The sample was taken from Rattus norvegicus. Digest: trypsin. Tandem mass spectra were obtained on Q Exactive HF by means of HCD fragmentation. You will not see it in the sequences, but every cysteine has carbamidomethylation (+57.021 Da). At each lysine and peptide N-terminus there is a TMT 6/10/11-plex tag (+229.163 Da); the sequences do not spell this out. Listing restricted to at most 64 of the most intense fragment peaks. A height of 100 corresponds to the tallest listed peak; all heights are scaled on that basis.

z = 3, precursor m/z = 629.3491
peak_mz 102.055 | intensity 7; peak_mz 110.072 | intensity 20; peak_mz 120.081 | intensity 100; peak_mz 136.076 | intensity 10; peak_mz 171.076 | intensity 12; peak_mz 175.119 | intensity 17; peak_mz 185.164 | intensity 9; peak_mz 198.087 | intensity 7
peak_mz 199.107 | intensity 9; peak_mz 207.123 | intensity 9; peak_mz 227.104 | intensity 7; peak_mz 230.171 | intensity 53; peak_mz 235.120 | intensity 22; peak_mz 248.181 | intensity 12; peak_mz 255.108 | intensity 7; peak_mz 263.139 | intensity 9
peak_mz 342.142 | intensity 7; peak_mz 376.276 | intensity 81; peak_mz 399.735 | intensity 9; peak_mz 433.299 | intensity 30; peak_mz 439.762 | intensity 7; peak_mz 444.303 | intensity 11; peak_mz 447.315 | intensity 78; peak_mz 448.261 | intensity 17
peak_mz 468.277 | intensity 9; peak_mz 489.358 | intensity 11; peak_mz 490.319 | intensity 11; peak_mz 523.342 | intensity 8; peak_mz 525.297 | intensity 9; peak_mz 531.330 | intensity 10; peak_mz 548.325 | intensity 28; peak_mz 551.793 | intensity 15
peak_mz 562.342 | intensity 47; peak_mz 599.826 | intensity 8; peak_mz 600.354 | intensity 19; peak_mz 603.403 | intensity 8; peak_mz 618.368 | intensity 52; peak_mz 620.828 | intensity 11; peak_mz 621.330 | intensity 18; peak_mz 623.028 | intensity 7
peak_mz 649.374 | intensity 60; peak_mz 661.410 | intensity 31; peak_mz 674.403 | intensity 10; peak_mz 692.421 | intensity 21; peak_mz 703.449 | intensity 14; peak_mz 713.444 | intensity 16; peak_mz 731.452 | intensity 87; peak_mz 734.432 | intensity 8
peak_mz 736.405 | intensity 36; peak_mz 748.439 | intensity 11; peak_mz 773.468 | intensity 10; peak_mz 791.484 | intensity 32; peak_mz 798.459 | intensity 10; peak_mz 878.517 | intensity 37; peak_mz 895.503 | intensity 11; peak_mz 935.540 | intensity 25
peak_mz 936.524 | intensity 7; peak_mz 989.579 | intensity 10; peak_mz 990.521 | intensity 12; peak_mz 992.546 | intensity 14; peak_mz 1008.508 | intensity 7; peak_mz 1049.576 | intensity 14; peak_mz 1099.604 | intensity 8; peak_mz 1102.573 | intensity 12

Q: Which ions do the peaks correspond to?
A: y(1) +K (376.276), y(2) +A (447.315), y(3) +D (562.342), y(4) +S (649.374), y(5) +S (736.405), y(9) (1008.508), b(2) +TI (444.303), b(3) +S (531.330), b(4) +S (618.368), b(5) +L (731.452), b(6) +F (878.517), b(7) +G (935.540), b(9) +GG (1049.576), y(9)-H2O (990.521), b(4)-H2O (600.354), b(5)-H2O (713.444), immonium F (120.081), cleaved tag (230.171)

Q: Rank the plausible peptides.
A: TISSLFGGGTSSDAK
Posterior probability: 99%